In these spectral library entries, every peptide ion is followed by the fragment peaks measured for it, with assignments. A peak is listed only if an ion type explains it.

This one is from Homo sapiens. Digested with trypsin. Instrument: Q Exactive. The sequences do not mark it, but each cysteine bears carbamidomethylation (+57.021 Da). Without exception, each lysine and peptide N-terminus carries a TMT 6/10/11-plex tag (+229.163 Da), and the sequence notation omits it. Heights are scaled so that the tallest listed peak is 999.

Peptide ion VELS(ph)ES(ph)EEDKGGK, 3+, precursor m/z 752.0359
230.170 999 tag ion
301.243 154 a1
329.238 180 b1
376.275 192 y1
424.291 337 y4^2
430.285 77 a2
433.296 47 y2
458.280 279 b2
481.805 62 y5^2
490.317 150 y3
546.327 49 y6^2
571.364 71 b3
610.847 42 y7^2
640.385 80 b4-H3PO4
769.429 44 b5-H3PO4
Match confidence: very strong, 99%

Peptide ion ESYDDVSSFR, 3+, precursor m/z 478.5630
112.087 50 imm R-NH3
120.081 735 imm F
136.076 999 imm Y
158.092 222 y1-NH3
169.097 55 int VS-H2O
175.119 500 y1
187.107 191 int VS
207.112 169 int SF-CO
230.170 544 tag ion
231.061 41 int DD
235.107 58 int SF
305.160 204 y2-NH3
322.187 90 y2
331.217 208 a1
359.212 482 b1
392.193 66 y3-NH3
409.218 180 y3
418.248 202 a2
428.234 96 b2-H2O
446.244 716 b2
496.251 959 y4
581.312 149 a3
595.320 109 y5
609.307 219 b3
706.327 39 b4-H2O
710.345 69 y6
724.334 501 b4
839.360 567 b5
Match confidence: very strong, 99%

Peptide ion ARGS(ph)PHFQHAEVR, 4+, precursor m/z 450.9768
110.071 999 imm H
112.087 55 imm R-NH3
120.081 476 imm F
158.092 110 y1-NH3
175.119 293 y1
181.108 37 int HA-CO
201.087 60 int AE
207.124 64 int PH-CO
209.103 77 int HA
229.158 129 b2^2
230.170 91 tag ion
235.119 114 int PH
257.160 89 y2-NH3
257.669 54 b3^2
274.187 380 y2
285.134 33 int HF
292.179 244 b4-H3PO4^2
301.207 41 b1
306.166 55 y5^2
320.135 60 int HAE-H2O
338.145 33 int HAE
340.705 90 b5-H3PO4^2
385.219 38 y3-H2O
403.229 121 y3
409.235 143 b6-H3PO4^2
458.223 49 b6^2
474.266 310 y4
482.768 35 b7-H3PO4^2
546.797 65 b8-H3PO4^2
583.350 97 b4-H3PO4
611.325 195 y5
722.358 59 y6-NH3
739.384 55 y6
886.449 50 y7
Match confidence: very strong, 99%